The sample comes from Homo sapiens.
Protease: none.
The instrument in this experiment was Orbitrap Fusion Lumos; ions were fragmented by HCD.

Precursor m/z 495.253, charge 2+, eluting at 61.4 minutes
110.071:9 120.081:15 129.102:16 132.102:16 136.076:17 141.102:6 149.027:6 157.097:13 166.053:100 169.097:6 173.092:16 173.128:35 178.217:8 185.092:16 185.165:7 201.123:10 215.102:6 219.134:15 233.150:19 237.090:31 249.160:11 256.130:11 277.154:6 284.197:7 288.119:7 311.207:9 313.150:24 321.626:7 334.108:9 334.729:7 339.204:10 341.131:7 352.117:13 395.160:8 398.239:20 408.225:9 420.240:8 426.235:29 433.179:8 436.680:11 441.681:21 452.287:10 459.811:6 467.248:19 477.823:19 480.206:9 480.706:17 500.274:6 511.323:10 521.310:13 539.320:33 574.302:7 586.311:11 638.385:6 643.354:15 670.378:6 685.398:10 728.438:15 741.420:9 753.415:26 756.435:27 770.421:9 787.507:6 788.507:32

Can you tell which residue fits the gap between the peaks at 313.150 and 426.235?
With a residue mass of 113.084, leucine or isoleucine (L/I) matches the gap of 113.085.

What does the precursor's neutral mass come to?
It comes to 988.491 Da, via (m/z − 1.00728) × 2.

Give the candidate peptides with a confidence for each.
SPAGILVDAM[Oxidation], confident

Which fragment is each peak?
{"157.097": "a2", "166.053": "y1", "173.092": "y2-CH4SO", "185.092": "b2", "237.090": "y2", "256.130": "b3", "284.197": "int GIL", "288.119": "y3-CH4SO", "313.150": "b4", "334.108": "y3-H2O", "339.204": "int PAGI", "352.117": "y3", "398.239": "a5", "408.225": "b5-H2O", "426.235": "b5", "433.179": "y4-H2O", "452.287": "int PAGIL", "500.274": "y5-CH4SO", "511.323": "a6", "521.310": "b6-H2O", "539.320": "b6", "638.385": "b7", "670.378": "y7-CH4SO", "753.415": "b8"}

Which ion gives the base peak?
The peak at m/z 166.053 is y1: the last residue (M), charge 1+.